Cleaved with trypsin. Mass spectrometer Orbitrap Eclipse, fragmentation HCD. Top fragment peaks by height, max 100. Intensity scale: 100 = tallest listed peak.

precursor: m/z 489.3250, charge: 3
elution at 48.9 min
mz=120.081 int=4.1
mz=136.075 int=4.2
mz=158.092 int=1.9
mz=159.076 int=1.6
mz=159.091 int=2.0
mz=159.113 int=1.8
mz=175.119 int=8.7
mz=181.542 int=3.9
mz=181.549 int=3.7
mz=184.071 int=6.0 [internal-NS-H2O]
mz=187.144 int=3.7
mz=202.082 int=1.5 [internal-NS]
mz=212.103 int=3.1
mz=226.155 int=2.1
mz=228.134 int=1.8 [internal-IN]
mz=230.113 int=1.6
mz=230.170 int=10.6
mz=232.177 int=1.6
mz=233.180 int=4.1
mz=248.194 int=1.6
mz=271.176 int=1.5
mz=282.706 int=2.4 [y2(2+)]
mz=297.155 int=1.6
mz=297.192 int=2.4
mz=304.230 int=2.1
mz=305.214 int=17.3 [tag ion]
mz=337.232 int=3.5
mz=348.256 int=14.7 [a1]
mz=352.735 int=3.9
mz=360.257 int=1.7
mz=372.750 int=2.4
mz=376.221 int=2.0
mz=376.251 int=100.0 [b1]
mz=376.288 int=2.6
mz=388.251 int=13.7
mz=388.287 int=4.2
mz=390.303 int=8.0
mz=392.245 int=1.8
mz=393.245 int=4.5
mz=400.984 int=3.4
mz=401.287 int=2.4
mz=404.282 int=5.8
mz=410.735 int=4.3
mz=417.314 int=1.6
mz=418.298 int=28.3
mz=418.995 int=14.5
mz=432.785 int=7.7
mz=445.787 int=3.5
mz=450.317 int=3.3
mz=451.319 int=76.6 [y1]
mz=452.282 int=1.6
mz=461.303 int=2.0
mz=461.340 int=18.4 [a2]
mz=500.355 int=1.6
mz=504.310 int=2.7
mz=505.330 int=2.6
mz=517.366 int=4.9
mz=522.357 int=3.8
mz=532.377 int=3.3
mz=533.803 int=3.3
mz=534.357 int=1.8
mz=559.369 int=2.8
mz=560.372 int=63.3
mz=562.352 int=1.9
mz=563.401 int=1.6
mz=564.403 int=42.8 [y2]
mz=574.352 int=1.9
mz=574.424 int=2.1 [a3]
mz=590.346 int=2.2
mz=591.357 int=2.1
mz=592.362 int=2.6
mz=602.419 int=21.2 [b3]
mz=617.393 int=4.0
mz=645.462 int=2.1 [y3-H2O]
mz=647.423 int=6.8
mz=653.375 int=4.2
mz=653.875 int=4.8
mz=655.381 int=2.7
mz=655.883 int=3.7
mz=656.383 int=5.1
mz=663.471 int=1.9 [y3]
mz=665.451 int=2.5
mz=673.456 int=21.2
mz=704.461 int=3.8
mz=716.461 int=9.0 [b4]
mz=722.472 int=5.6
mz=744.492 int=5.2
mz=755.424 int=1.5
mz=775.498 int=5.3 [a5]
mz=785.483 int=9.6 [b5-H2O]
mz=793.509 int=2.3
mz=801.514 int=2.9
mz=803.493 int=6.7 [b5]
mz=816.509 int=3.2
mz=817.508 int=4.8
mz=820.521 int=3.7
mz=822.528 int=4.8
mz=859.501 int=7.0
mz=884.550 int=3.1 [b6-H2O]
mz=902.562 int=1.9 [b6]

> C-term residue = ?
Lysine, i.e. K.

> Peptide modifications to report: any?
Yep: a TMTpro tag on the N-terminus and a TMTpro tag on K8.

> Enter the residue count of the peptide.
Peptide length = 8 residues.

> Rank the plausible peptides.
[TMTpro]-ALINSVIK[TMTpro]
Certainty: 99%

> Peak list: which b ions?
b1, b3, b4, b5 and b6.